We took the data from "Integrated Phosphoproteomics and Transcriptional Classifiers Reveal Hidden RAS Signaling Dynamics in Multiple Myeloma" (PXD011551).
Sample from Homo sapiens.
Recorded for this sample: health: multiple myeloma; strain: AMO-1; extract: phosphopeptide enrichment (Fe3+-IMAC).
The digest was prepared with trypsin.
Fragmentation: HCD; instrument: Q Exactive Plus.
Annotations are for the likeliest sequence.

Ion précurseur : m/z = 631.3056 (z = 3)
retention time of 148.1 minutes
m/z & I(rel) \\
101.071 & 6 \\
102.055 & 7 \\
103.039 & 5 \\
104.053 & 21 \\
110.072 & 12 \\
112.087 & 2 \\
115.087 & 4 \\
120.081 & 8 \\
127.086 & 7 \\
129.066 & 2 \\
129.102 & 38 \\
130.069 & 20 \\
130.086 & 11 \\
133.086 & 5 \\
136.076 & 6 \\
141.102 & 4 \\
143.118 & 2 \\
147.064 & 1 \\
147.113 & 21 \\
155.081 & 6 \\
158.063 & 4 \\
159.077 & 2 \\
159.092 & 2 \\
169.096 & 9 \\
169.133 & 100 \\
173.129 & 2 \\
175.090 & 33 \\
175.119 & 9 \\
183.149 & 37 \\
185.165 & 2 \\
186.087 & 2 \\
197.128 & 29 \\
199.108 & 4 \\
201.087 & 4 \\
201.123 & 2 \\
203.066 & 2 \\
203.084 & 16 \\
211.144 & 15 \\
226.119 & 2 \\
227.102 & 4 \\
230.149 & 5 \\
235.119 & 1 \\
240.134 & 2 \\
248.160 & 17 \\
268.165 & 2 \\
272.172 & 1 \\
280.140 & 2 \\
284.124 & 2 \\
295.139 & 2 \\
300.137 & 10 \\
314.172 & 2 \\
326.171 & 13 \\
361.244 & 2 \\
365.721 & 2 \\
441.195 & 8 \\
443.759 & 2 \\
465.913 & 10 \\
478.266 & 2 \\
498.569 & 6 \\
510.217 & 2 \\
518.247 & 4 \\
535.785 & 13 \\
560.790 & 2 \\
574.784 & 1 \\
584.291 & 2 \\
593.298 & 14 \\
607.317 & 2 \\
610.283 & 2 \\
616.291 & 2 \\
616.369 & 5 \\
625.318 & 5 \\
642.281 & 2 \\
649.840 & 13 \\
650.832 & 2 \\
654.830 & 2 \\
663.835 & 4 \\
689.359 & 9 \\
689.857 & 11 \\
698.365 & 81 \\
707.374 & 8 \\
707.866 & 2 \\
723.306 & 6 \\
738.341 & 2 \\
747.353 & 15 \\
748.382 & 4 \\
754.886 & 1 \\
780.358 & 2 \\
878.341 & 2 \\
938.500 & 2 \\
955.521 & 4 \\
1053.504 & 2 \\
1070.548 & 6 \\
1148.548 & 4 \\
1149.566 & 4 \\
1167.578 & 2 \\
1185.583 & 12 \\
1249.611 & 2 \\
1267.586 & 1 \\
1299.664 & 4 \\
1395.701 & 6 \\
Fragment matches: 147.113: y1, 248.160: y2, 361.244: y3, 616.369: y6, 443.759: y8²⁺, 1053.504: y9, 642.281: y11²⁺, 747.353: y13²⁺, 203.084: b2, 300.137: b3, 129.102: y1-H2O, 130.086: y1-NH3, 230.149: y2-H2O, 955.521: y9-H3PO4, 478.266: y9-H3PO4²⁺, 518.247: y9-H2O²⁺, 1070.548: y10-H3PO4, 535.785: y10-H3PO4²⁺, 1185.583: y11-H3PO4, 593.298: y11-H3PO4²⁺, 649.840: y12-H3PO4²⁺, 698.365: y13-H3PO4²⁺, 738.341: y13-H2O²⁺, 175.090: a2, 268.165: internal-APV, 326.171: internal-PLD, 441.195: internal-PLDD, 104.053: imm. M, 112.087: imm. R-NH3
Likeliest peptide: MAPVPLDDS[+79.9663]NRPASLTK - confident
Elemental formula: C77H131N22O29PS; Precursor error: +2.1 ppm; Explained intensity: 46%; Species: Homo sapiens; Measured neutral mass: 1890.895 Da